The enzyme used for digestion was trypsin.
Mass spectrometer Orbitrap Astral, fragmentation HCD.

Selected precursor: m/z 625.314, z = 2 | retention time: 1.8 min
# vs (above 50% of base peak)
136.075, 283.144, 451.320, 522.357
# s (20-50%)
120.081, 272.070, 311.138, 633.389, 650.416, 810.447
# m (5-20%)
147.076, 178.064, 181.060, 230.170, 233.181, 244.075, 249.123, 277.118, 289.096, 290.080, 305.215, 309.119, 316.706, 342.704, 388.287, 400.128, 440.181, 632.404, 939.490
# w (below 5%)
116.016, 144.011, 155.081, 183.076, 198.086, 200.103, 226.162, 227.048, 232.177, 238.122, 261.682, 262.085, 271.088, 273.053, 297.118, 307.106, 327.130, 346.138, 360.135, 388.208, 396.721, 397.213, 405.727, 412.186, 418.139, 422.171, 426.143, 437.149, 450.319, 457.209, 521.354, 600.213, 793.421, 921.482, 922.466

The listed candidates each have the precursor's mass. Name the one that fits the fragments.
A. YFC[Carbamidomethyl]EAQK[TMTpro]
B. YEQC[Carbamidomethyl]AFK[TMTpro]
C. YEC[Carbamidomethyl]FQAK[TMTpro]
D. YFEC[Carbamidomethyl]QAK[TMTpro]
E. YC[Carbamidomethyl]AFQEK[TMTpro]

Candidate D: YFEC[Carbamidomethyl]QAK[TMTpro]. Totals of matched b and y ions: 5 for A, 1 for B, 4 for C, 9 for D and 1 for E.

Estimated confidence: 98%
Fragment annotation:
451.320 y1
522.357 y2
650.416 y3
810.447 y4
405.727 y4^2+
939.490 y5
311.138 b2
440.181 b3
600.213 b4
632.404 y3-H2O
633.389 y3-NH3
793.421 y4-NH3
397.213 y4-NH3^2+
921.482 y5-H2O
922.466 y5-NH3
422.171 b3-H2O
283.144 a2
412.186 a3
200.103 int. QA
249.123 int. FE-CO
262.085 int. EC[Carbamidomethyl]-CO
272.070 int. EC[Carbamidomethyl]-H2O
277.118 int. FE
289.096 int. C[Carbamidomethyl]Q
290.080 int. EC[Carbamidomethyl]
360.135 int. C[Carbamidomethyl]QA
400.128 int. EC[Carbamidomethyl]Q-H2O
418.139 int. EC[Carbamidomethyl]Q
437.149 int. FEC[Carbamidomethyl]
120.081 imm F
136.075 imm Y
305.215 whole tag